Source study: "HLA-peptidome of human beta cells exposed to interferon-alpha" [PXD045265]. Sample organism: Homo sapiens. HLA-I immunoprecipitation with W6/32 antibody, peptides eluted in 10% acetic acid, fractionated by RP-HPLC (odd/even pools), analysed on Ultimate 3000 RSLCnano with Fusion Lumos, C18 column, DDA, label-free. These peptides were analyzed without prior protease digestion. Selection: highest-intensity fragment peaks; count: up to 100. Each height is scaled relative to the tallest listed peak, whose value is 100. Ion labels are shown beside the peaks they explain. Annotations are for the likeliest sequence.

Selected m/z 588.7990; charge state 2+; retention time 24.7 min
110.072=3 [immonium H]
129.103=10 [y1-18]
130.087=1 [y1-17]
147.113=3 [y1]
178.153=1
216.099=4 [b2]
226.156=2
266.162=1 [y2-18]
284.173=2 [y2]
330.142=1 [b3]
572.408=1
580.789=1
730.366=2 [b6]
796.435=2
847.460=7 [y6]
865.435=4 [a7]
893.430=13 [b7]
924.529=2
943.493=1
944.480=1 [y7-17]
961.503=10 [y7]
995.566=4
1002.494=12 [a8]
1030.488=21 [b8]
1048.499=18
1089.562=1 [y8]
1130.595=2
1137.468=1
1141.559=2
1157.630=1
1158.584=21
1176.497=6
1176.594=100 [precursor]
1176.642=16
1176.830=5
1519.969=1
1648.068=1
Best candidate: SQNPRFYHK (confidence 0.99)
Mods: none
Molecular formula: C53H77N17O14
Monoisotopic mass: 1175.5836 Da
Mass error: -0.1 ppm
Protein match: G protein pathway suppressor 2 (GPS2, Q13227)
Protein positions: 319-327
Organism: Homo sapiens
Observed mass: 1175.583 Da
Residues the ladder does not order: P4-F6